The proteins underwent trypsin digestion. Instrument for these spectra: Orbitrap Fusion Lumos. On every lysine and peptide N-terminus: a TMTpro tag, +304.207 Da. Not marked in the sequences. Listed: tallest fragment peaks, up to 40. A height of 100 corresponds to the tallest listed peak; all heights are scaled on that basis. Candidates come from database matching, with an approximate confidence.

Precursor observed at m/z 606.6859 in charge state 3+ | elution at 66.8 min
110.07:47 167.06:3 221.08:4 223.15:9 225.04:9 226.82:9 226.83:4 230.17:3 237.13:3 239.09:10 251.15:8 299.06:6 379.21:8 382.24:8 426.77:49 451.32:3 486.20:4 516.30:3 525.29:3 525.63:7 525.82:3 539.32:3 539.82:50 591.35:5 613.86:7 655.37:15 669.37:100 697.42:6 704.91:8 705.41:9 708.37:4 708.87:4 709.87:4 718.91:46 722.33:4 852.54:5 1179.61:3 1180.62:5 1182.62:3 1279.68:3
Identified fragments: 110.07 imm. H | 223.15 internal-HI-CO | 237.13 internal-VH | 251.15 internal-HI | 382.24 y3 | 426.77 b2(2+) | 486.20 internal-PEMQ | 539.82 b4(2+) | 669.37 b6(2+) | 718.91 b7(2+) | 722.33 internal-PEMQVH | 852.54 b2
Assignment: KDPEMQVHIL
Estimated probability: 90%
Modified residues: only the fixed ones; Calculated monoisotopic mass: 1817.0366 Da; Cleavages seen: 4 of 9; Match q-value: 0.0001; Neutral mass: 1817.036 Da